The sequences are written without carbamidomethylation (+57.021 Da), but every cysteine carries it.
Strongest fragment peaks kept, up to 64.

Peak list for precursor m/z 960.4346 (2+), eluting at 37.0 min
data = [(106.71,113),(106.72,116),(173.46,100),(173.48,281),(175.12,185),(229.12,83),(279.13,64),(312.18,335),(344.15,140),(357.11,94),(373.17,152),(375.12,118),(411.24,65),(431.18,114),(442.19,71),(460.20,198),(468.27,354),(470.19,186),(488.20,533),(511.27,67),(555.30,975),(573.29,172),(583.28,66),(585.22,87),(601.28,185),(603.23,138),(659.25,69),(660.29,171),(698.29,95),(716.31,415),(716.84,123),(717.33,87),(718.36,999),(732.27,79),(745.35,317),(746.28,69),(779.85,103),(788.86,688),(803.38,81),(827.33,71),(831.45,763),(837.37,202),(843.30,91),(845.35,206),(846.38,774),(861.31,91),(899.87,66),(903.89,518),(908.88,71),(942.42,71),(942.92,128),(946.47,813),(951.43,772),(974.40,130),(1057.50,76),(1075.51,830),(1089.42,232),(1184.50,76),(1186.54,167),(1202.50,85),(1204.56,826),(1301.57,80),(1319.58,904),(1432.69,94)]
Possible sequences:
1. IDDSGLDEEDLYSGVHR - 0.99
Modifications: none; Mass error: +0.1 ppm; Share of listed intensity explained: 86%; Bonds covered: 16 of 16; Taxon: Schizosaccharomyces japonicus; Precursor neutral mass: 1918.855 Da
Marked peaks: [(175.12, "y1"), (312.18, "y2"), (411.24, "y3"), (468.27, "y4"), (555.30, "y5"), (718.36, "y6"), (831.45, "y7"), (946.47, "y8"), (1075.51, "y9"), (1204.56, "y10"), (1319.58, "y11"), (660.29, "y11^2+"), (716.84, "y12^2+"), (745.35, "y13^2+"), (788.86, "y14^2+"), (846.38, "y15^2+"), (903.89, "y16^2+"), (229.12, "b2"), (344.15, "b3"), (431.18, "b4"), (488.20, "b5"), (601.28, "b6"), (716.31, "b7"), (845.35, "b8"), (974.40, "b9"), (1089.42, "b10"), (1202.50, "b11"), (1057.50, "y9-18"), (1186.54, "y10-18"), (1301.57, "y11-18"), (779.85, "y14-18^2+"), (837.37, "y15-18^2+"), (470.19, "b5-18"), (583.28, "b6-18"), (1184.50, "b11-18"), (460.20, "a5"), (573.29, "a6"), (951.43, "p-18^2+"), (373.17, "int(DSGL)"), (375.12, "int(DDSG)")]

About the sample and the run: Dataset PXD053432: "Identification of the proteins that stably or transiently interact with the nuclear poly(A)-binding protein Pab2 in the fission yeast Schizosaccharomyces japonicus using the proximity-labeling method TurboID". The sample was taken from Schizosaccharomyces japonicus. Conditions of this sample: material: vegetative cells; genotype: Pab2-TurboID fusion; treatment: bait: Pab2-TurboID proximity labeling; extract: streptavidin enrichment of biotinylated proteins. Cleavage enzyme: trypsin. Instrument: Orbitrap Fusion; fragmentation: HCD.